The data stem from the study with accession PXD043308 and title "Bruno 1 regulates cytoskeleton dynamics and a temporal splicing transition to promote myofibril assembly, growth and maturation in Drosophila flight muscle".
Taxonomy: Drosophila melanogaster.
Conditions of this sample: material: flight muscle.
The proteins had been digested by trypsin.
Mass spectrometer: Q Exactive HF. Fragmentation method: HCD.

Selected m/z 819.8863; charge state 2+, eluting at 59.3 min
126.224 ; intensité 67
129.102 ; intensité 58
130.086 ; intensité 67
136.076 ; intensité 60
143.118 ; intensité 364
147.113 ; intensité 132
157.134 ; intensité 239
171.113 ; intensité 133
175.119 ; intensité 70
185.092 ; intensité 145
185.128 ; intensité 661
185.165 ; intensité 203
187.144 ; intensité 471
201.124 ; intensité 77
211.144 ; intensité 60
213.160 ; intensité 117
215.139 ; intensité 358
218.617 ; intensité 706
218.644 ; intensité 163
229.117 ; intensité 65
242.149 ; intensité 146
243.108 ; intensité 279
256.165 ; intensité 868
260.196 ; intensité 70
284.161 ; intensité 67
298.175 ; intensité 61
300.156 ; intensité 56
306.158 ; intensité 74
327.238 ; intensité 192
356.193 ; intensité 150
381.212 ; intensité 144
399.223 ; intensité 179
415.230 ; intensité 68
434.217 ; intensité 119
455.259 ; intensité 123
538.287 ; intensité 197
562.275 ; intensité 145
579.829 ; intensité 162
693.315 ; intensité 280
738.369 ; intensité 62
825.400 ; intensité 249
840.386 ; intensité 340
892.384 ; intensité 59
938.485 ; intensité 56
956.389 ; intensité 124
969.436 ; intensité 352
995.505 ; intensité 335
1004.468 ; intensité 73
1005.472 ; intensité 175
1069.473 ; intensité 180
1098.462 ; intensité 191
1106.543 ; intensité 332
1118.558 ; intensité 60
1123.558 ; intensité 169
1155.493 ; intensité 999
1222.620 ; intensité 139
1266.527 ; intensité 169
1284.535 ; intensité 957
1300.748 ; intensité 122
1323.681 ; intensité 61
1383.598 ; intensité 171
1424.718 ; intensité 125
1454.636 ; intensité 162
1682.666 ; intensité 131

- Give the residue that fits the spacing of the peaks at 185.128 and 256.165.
  Subtraction gives 71.037, which matches the residue mass of alanine (A) (71.037).

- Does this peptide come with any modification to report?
  No reportable modification.

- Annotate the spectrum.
  internal AV-CO (143.118), a2 (157.134), internal AV (171.113), y1 (175.119), b2 (185.128), internal VE-CO (201.124), internal VE (229.117), internal AAV (242.149), b3 (256.165), internal AVE (300.156), y2 (306.158), y3 (434.217), y4 (562.275), y5 (693.315), y6 (840.386), y7 (969.436), y8 (1098.462), y9 (1155.493), y10-H2O (1266.527), y10 (1284.535), y11 (1383.598), y12 (1454.636)

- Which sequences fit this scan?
  IAAVEGEEFMQQMR (prob. 99%)

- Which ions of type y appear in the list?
  y1, y2, y3, y4, y5, y6, y7, y8, y9, y10, y11 and y12.

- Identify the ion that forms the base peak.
  m/z 1155.493: y9, the last 9 residues (GEEFMQQMR), charge 1+.